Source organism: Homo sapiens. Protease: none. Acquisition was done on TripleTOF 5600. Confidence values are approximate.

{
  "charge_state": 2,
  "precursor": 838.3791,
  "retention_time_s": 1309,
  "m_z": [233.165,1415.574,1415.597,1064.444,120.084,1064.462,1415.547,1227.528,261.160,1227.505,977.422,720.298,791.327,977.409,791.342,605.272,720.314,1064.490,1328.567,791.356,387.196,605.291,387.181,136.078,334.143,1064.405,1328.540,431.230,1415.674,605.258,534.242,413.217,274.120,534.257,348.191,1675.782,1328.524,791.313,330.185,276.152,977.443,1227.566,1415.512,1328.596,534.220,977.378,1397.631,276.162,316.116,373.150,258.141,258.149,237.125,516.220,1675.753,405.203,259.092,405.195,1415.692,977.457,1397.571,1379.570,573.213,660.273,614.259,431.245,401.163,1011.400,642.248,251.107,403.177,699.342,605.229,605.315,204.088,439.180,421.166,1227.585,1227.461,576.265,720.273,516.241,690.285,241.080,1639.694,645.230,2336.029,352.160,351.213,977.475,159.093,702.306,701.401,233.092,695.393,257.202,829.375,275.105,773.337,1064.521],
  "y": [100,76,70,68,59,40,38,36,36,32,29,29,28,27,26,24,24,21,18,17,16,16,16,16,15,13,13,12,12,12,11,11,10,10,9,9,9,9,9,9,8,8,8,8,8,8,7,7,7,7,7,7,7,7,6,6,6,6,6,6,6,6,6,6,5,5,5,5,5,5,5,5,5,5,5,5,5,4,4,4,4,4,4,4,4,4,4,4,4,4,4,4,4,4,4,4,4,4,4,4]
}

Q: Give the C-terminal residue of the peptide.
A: Lysine, written K.

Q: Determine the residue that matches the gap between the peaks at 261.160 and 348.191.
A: The difference is 87.031, which corresponds to serine (S), residue mass 87.032.

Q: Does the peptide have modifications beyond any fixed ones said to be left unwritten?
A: No, nothing to report.

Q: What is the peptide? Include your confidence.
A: FISTYSWADAEEEK
Estimated probability: 99%

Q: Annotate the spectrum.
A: y2 at 276.15; y3 at 405.20; y4 at 534.24; y5 at 605.27; y6 at 720.30; y7 at 791.34; y8 at 977.42; y9 at 1064.46; y10 at 1227.51; y10++ at 614.26; y11 at 1328.57; y12 at 1415.60; b2 at 261.16; b3 at 348.19; b6 at 699.34; y2-H2O at 258.14; y3-H2O at 387.18; y4-H2O at 516.22; y6-H2O at 702.31; y7-H2O at 773.34; y10-H2O++ at 605.26; y12-H2O at 1397.57; b3-H2O at 330.19; b4-H2O at 431.23; a2 at 233.17; prec-H2O++ at 829.38; prec at 1675.75; int EE-H2O at 241.08; int EE at 259.09; int SW at 274.12; int DAE at 316.12; int WAD at 373.15; int STYS at 439.18; imm Y at 136.08; imm W at 159.09